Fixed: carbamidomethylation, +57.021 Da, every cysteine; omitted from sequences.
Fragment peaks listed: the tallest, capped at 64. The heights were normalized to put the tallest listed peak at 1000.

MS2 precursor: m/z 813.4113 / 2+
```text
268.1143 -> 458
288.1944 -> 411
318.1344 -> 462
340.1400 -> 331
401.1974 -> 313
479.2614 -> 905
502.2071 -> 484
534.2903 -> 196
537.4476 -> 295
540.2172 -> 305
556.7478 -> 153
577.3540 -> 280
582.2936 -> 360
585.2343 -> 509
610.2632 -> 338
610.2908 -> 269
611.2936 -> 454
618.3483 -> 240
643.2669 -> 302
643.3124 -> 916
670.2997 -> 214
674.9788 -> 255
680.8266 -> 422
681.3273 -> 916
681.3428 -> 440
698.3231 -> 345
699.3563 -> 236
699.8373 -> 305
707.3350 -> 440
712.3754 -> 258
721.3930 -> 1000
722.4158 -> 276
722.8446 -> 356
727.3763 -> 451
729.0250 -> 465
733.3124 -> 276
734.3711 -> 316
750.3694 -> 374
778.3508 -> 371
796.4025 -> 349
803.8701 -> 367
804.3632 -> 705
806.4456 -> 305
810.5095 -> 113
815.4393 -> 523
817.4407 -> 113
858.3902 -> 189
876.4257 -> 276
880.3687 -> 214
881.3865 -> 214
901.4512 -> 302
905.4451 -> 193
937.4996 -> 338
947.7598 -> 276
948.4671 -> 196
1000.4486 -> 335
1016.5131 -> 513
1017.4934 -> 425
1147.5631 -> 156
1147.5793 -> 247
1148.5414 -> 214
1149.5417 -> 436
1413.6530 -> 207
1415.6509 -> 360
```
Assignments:
* 721.3930 = y6
* 1016.5131 = y9 +ASH
* 1147.5631 = y10 +M
* 1413.6530 = y12 +EH
* 707.3350 = y12(2+)
* 479.2614 = b4
* 610.2908 = b5 +M
* 681.3428 = b6 +A
* 905.4451 = b8 +SH
* 698.3231 = y12-H2O(2+)
* 750.3694 = b7-H2O
* 340.1400 = int HMA
Leading candidate: VIEHMASHGTQFLR
Confidence: 0.40

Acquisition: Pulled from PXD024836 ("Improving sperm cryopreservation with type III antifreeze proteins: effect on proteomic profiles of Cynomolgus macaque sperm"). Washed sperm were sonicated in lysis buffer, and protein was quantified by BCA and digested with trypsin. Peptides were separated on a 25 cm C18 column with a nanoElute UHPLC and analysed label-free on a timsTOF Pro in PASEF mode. The sample: organism: Macaca fascicularis; material: sperm. enzyme=trypsin. Spectra were acquired on timsTOF Pro.